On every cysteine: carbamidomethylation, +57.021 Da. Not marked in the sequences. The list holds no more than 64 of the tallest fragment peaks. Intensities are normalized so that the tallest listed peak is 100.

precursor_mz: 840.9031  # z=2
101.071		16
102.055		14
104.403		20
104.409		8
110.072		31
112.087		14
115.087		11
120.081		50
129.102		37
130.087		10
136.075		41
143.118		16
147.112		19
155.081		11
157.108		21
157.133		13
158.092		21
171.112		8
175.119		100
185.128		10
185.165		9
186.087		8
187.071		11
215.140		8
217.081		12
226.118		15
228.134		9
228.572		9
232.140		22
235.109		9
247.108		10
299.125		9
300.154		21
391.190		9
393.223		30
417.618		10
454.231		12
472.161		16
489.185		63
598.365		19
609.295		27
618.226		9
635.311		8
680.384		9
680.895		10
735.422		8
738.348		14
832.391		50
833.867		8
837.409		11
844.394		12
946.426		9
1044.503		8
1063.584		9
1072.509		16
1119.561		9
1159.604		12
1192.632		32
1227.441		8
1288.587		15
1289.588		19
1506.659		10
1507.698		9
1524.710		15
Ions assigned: y1 175.119, y3 393.223, y5 609.295, y6 738.348, y7 837.409, y9 1063.584, y10 1192.632, y13 1524.710, b4 489.185, b5 618.226, b7 844.394, b9 1072.509, b11 1288.587, y1-H2O 157.108, y1-NH3 158.092, y13-NH3 1507.698, b4-NH3 472.161, precursor-NH3^2 832.391, internal-ES 217.081, E immonium 102.055, R-NH3 immonium 112.087, F immonium 120.081, b11 isotope 1289.588
Candidate: RGCDELLVESEFAR
Posterior probability: 99%
Molecular formula: C70H113N21O25S
Precursor error: -1.2 ppm
Intensity explained: 52%
Bonds covered: 8 of 13
Source protein: Tyrosine--tRNA ligase (tyrS, Q7WFD0)
Taxon: Bordetella bronchiseptica
Observed mass: 1679.792 Da

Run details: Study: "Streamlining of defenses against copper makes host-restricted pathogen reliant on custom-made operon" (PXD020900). Species sampled: Bordetella bronchiseptica. The sample: material: cells; medium: Stainer-Scholte medium. The protease used was trypsin. Spectrometer: Q Exactive.